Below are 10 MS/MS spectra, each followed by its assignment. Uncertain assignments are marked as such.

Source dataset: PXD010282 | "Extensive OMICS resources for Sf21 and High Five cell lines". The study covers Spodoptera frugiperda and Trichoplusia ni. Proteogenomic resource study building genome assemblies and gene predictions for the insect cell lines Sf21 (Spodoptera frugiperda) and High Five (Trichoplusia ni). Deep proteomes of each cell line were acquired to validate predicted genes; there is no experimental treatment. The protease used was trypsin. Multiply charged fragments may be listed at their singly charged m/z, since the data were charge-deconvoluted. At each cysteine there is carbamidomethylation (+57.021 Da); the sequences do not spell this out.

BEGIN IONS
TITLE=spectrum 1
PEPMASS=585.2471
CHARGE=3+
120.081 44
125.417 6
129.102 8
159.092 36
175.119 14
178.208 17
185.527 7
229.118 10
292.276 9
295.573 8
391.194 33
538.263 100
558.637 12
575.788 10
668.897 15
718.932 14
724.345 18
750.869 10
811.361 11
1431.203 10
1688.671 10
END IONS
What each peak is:
175.119	y1
391.194	y3
538.263	y4
724.345	y5
120.081	F immonium
159.092	W immonium
Top hit: KYDDCFNSWFSER [0.90]
Matched intensity: 61%
Bond coverage: 4 of 12

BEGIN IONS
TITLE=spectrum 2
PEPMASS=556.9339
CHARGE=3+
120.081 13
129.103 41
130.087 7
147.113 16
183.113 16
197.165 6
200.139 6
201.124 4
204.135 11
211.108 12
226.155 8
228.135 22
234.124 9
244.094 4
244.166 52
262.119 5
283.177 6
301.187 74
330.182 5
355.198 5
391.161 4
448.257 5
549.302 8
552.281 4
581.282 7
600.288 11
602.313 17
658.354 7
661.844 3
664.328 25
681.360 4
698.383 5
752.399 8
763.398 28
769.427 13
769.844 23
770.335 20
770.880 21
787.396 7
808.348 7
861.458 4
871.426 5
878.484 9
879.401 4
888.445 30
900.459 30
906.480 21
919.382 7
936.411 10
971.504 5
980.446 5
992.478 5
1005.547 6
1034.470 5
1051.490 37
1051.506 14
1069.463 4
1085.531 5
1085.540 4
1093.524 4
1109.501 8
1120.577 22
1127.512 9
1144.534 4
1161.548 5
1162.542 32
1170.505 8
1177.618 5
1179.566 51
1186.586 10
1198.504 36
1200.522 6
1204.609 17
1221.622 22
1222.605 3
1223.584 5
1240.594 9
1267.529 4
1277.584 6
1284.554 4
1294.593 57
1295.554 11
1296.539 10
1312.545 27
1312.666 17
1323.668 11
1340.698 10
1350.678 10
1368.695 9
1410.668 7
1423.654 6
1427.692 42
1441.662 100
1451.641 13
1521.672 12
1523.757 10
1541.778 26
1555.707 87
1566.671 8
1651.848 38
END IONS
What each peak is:
147.113	y1
244.166	y2
658.354	y5
787.396	y6
888.445	y7
1051.506	y8
1179.566	y9
1294.593	y10
1441.662	y11
1555.707	y12
228.135	b2
129.103	y1-H2O
130.087	y1-NH3
226.155	y2-H2O
355.198	y3-H2O
1161.548	y9-H2O
1162.542	y9-NH3
581.282	y9-H2O^2+
1423.654	y11-H2O
769.844	y12-NH3^2+
211.108	b2-NH3
200.139	a2
391.161	internal-FDQ
120.081	F immonium
Top hit: LNFDQYTEREEPK [0.99]
Matched intensity: 40%
Bond coverage: 10 of 12

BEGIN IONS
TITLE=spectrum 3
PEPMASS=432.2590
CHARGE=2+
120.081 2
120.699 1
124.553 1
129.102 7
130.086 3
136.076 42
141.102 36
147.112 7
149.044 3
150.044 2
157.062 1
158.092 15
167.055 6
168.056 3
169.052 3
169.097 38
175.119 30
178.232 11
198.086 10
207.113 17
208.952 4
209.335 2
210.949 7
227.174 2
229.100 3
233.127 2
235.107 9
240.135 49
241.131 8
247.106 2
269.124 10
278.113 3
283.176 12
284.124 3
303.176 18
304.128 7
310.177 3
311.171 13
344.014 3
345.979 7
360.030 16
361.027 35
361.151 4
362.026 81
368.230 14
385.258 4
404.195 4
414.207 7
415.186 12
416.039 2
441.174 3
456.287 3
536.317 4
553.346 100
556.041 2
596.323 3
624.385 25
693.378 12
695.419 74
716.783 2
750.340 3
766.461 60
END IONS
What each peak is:
175.119	y1
385.258	y3
456.287	y4
553.346	y5
624.385	y6
695.419	y7
766.461	y8
169.097	b2
240.135	b3
311.171	b4
158.092	y1-NH3
368.230	y3-NH3
536.317	y5-NH3
141.102	a2
283.176	a4
Top hit: PAAAPAPLR [0.90]
Matched intensity: 54%
Bond coverage: 7 of 8

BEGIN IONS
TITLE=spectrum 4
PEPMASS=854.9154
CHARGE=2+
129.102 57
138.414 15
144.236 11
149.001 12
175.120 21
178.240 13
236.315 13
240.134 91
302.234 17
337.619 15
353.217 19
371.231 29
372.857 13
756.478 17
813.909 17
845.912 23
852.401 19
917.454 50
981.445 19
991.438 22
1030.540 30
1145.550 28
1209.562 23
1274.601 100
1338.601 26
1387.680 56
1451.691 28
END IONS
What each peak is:
175.120	y1
852.401	y7
981.445	y8
1209.562	y10
1338.601	y11
1451.691	y12
371.231	b3
917.454	y8-CH4SO
1030.540	y9-CH4SO
1274.601	y11-CH4SO
240.134	b2-H2O
353.217	b3-H2O
845.912	precursor-H2O^2+
Top hit: EKLEDLEMM[+15.9949]TALNR [0.50]; else EKLEDLEM[+15.9949]MTALNR [0.40]
The peaks do not settle the modification site.

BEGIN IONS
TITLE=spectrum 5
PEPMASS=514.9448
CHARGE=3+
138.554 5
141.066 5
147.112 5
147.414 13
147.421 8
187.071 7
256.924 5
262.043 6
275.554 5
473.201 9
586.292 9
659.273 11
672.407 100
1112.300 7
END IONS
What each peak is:
672.407	y6
187.071	b2
659.273	b6
586.292	internal-PDLM[+15.9949]L
Top hit: ADPDLM[+15.9949]LVPTLVSR [0.60]

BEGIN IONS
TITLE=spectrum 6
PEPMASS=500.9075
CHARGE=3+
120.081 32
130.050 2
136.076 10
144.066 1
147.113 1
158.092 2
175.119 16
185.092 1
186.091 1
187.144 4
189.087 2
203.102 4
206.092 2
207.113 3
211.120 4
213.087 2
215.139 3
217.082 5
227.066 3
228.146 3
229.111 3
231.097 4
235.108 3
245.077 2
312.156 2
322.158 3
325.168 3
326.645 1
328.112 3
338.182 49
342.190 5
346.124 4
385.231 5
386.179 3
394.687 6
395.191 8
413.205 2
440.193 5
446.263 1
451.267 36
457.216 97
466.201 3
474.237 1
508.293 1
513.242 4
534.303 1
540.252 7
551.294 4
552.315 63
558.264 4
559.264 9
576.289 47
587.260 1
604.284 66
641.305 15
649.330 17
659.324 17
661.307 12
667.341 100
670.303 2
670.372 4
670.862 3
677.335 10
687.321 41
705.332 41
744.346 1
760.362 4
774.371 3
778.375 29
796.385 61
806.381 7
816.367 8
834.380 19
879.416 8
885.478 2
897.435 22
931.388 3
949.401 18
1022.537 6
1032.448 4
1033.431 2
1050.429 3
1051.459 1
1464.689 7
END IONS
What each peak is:
175.119	y1
338.182	y2
451.267	y3
552.315	y4
667.341	y5
796.385	y6
897.435	y7
228.146	b2
342.190	b3
457.216	b4
229.111	b4^2+
604.284	b5
705.332	b6
834.380	b7
949.401	b8
158.092	y1-NH3
534.303	y4-H2O
649.330	y5-H2O
778.375	y6-H2O
879.416	y7-H2O
211.120	b2-NH3
440.193	b4-NH3
587.260	b5-NH3
687.321	b6-H2O
816.367	b7-H2O
931.388	b8-H2O
466.201	b8-H2O^2+
1032.448	b9-H2O
1033.431	b9-NH3
576.289	a5
677.335	a6
806.381	a7
187.144	internal-TI-CO
189.087	internal-DT-CO
203.102	internal-TE-CO
213.087	internal-TE-H2O
215.139	internal-TI
217.082	internal-DT
227.066	internal-ED-H2O
231.097	internal-TE
245.077	internal-ED
328.112	internal-TED-H2O
346.124	internal-TED
386.179	internal-RND
120.081	F immonium
136.076	Y immonium
Top hit: ARNDFTEDTIYR [0.99]
Matched intensity: 85%
Bond coverage: 10 of 11

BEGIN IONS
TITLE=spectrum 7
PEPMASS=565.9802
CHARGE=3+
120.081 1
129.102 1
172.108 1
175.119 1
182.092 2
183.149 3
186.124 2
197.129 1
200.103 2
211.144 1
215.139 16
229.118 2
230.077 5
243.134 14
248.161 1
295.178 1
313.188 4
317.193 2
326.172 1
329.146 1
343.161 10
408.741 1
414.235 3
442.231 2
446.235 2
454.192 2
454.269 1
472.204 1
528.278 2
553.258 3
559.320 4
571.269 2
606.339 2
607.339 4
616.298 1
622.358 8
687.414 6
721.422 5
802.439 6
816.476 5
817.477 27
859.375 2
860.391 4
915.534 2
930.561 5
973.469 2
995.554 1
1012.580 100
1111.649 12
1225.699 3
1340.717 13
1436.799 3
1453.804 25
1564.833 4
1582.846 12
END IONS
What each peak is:
175.119	y1
317.193	y3
446.235	y4
559.320	y5
687.414	y6
802.439	y7
915.534	y8
1012.580	y9
1111.649	y10
1225.699	y11
1340.717	y12
1453.804	y13
1582.846	y14
243.134	b2
995.554	y9-NH3
1564.833	y14-H2O
215.139	a2
183.149	internal-PL-CO
197.129	internal-VP
211.144	internal-PL
229.118	internal-LD
230.077	internal-DN
326.172	internal-PLD
329.146	internal-DNV
343.161	internal-LDN
442.231	internal-LDNV
454.269	internal-PLDK
472.204	internal-ELDN
Top hit: IELDNVPLDKLEAAR [0.99]
Matched intensity: 72%
Bond coverage: 13 of 14

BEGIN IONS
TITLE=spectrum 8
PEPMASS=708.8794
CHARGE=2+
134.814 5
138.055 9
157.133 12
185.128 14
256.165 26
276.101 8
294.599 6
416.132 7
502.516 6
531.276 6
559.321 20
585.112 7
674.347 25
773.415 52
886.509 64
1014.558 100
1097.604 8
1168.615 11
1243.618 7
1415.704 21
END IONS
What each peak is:
559.321	y5
674.347	y6
773.415	y7
886.509	y8
1014.558	y10
185.128	b2
256.165	b3
157.133	a2
276.101	internal-AM[+15.9949]G
Top hit: ALAM[+15.9949]GALVDAALER [0.99]
Matched intensity: 78%
Bond coverage: 7 of 13

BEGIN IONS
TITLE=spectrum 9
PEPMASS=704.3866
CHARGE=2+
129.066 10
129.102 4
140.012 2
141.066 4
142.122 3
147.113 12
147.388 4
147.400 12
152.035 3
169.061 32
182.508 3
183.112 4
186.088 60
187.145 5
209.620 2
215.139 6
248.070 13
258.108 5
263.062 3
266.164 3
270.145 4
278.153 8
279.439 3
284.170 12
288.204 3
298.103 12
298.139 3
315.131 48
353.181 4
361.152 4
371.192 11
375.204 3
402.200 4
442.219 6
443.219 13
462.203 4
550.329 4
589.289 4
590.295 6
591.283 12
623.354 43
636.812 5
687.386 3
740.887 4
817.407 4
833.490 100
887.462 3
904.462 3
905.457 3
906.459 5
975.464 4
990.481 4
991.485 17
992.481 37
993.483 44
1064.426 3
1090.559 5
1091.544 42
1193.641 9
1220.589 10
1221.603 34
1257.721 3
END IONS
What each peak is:
147.113	y1
284.170	y2
623.354	y5
833.490	y7
1193.641	y10
215.139	b2
462.203	b4
129.102	y1-H2O
266.164	y2-H2O
187.145	a2
361.152	internal-SCI
687.386	internal-PLPLEH
Top hit: LTSCIPLPLEHK [0.99]
Matched intensity: 28%
Bond coverage: 6 of 11

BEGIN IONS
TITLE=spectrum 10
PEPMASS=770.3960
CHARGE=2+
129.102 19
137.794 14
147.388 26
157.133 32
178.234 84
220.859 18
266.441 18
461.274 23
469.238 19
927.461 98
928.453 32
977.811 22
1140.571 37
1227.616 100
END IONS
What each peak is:
461.274	y4
927.461	y8
1140.571	y10
1227.616	y11
129.102	y1-H2O
157.133	a2
Top hit: ALQSNVATMYSNLK [0.90]
Matched intensity: 57%
Bond coverage: 4 of 13